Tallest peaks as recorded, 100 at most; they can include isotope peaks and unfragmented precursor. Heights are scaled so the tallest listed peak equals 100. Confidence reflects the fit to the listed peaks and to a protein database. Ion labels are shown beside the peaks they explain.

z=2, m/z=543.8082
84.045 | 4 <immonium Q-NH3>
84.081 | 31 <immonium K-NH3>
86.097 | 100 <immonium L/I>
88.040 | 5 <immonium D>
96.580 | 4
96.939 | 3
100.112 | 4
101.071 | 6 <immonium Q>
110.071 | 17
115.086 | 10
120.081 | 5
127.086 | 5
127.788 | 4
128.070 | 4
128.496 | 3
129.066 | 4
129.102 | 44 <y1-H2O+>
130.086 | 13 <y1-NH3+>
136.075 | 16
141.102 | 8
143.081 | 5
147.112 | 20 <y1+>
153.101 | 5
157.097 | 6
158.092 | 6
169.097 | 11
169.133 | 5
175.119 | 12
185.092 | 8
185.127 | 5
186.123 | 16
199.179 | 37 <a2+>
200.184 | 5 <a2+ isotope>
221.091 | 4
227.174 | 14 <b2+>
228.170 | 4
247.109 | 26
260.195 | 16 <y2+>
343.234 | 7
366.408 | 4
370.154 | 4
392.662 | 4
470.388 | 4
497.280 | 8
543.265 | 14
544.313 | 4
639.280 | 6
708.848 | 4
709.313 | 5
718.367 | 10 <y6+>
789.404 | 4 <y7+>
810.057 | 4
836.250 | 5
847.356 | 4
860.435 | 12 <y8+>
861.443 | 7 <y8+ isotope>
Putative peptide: LIAATNQDLK
How sure: 99%
Modified residues: none; Monoisotopic mass: 1085.6081 Da; Mass error: -5.7 ppm; Bond coverage: 5 of 9; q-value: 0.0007; Neutral mass: 1085.602 Da; Order not shown by the fragments: T5-D8

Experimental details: The sample material stems from Nitrospira moscoviensis. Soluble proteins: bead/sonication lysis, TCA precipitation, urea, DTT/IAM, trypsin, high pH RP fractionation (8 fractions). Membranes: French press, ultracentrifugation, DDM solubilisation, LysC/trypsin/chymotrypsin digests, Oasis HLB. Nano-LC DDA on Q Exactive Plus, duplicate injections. Experimental condition: run type: fraction series; strain: M-1; genome: NZ_CP011801.1; material: cells; medium: NOB mineral salts medium with nitrite; setting: membrane bioreactor, steady state; extract: soluble protein fraction, high pH reversed-phase fractionated; fraction: high pH fraction 3. The protease here was trypsin.